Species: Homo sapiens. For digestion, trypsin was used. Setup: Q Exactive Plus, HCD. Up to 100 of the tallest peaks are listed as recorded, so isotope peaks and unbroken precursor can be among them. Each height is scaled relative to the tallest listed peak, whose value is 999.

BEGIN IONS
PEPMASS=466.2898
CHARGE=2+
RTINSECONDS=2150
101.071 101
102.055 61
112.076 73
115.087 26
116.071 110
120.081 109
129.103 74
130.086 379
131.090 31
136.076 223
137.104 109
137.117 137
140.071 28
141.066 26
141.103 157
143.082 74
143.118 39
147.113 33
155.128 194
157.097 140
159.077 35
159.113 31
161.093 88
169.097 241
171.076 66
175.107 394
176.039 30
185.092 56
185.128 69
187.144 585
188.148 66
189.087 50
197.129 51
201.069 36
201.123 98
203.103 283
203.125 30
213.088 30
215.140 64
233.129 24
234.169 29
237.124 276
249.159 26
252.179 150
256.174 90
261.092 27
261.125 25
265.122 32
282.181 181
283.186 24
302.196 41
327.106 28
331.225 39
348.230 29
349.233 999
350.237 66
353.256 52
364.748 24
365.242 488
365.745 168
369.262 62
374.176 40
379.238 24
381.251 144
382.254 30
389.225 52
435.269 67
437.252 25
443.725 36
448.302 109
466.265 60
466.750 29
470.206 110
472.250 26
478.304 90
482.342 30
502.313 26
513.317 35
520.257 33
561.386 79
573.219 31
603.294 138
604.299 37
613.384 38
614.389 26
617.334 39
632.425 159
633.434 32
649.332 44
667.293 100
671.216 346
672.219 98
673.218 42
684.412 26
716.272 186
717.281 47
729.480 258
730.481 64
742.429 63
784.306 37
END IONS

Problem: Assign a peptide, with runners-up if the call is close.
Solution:
#1 TTPAIVPPK[Label:13C(6)15N(2)]: 99%

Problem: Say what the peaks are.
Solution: y3 349.233, y7²⁺ 365.242, a2 175.107, b2 203.103, y7 729.480, y1 155.128, PAI internal 282.181, y7²⁺ M+1 365.745, y6 632.425, y2 252.179, PAIV internal 381.251, y1-H2O 137.117, y4 448.302, PAIVP internal 478.304, y5 561.386, y3 M+1 350.237, y7 M+1 730.481, b2-H2O 185.092, y3-H2O 331.225, y6 M+1 633.434, PAIV internal M+1 382.254, y2-H2O 234.169, PAI internal M+1 283.186

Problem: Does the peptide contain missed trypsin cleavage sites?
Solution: None present.